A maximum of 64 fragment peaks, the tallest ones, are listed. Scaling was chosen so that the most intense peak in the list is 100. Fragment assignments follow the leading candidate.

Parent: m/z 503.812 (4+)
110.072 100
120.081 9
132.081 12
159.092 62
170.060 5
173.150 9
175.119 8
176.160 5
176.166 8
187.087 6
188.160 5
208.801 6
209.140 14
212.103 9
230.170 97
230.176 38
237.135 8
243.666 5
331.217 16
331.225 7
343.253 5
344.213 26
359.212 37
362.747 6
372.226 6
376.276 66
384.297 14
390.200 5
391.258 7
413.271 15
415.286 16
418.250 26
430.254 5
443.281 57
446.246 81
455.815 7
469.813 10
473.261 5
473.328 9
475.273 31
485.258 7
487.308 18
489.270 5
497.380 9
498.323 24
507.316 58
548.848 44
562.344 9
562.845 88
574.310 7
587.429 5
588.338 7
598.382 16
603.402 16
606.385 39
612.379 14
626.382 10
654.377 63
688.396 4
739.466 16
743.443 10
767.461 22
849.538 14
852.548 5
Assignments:
376.276	y1 +K[TMT6plex]
603.402	y3 +VQ
587.429	b1 +[TMT6plex]-K[TMT6plex]
362.747	b2^2+ +H
413.271	b3^2+ +T
469.813	b4^2+ +L
498.323	b5^2+ +G
562.845	b6^2+ +E
612.379	b7^2+ +V
487.308	y2-NH3
110.072	immonium H
159.092	immonium W
230.170	tag ion
ID: [TMT6plex]-K[TMT6plex]HTLGEVWVQK[TMT6plex], probability 0.99
Modified residues: a TMT 6/10/11-plex tag on the N-terminus, a TMT 6/10/11-plex tag on K1 and a TMT 6/10/11-plex tag on K11; Protein: 60S ribosomal export protein NMD3 (NMD3, Q96D46); Location: 339-349; Precursor neutral mass: 2011.219 Da
Likely interfering peptide: [TMT6plex]-NVPNLHVMK[TMT6plex], charge 3, m/z 503.97; its peaks: b2 443.281, y2 507.316, y3 606.385, b4 654.377, y4 743.443, b5 767.461

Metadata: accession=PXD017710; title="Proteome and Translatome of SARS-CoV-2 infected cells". The biological source of the sample is Homo sapiens. Enzyme: trypsin. The fragmentation method was HCD, and the measurements were made on Q Exactive HF.